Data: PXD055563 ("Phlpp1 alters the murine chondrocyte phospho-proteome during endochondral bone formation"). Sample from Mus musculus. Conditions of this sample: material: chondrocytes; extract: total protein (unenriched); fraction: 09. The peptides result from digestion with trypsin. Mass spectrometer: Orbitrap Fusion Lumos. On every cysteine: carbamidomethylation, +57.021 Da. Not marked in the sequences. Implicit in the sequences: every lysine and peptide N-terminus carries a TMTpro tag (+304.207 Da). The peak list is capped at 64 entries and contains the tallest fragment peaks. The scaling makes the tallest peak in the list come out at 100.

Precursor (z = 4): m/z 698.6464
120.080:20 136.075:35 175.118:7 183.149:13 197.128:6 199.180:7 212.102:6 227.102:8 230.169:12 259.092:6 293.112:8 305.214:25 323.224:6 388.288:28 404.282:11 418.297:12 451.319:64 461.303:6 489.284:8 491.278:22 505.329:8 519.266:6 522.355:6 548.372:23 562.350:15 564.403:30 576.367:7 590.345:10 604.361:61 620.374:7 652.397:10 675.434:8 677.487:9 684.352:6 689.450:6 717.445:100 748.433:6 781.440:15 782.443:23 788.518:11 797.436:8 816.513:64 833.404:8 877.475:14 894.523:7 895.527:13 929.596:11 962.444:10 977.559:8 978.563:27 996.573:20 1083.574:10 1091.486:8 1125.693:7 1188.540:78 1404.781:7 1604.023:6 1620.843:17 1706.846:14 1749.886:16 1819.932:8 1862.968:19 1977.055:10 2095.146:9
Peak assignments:
y1+: 175.118
int. PE: 227.102
int. EE: 259.092
intact tag: 305.214
b2+: 491.278
y4+: 519.266
int. EK: 562.350
a3+: 576.367
b3+: 604.361
int. IEK: 675.434
a4+: 689.450
b4+: 717.445
a5+: 788.518
b5+: 816.513
y6+: 833.404
b6+: 929.596
y7+: 962.444
y8+: 1091.486
y9+: 1188.540
b9+: 1604.023
y10+: 1620.843
y11+: 1749.886
y12+: 1862.968
Sequence: GELLVIIEKPEEQWWSAR, probability 99%
Mods: only the fixed ones
Chemical formula: C117[13C]14H205N27[15N]4O35
Calculated monoisotopic mass: 2790.5565 Da
Precursor error: -0.0 ppm
Matched intensity: 48%
Cleavages seen: 13 of 17
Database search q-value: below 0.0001
Organism: Mus musculus
Precursor neutral mass: 2790.556 Da
Stretches of unproven order: G1-E2, Q13-W14, W15-A17
Another precursor seems to contribute: VTFELTYEELLK [z=3] - y1+ 451.319, b2+ 505.329, y2+ 564.403, b3+ 652.397, y3+ 677.487, b4+ 781.440, b5+ 894.523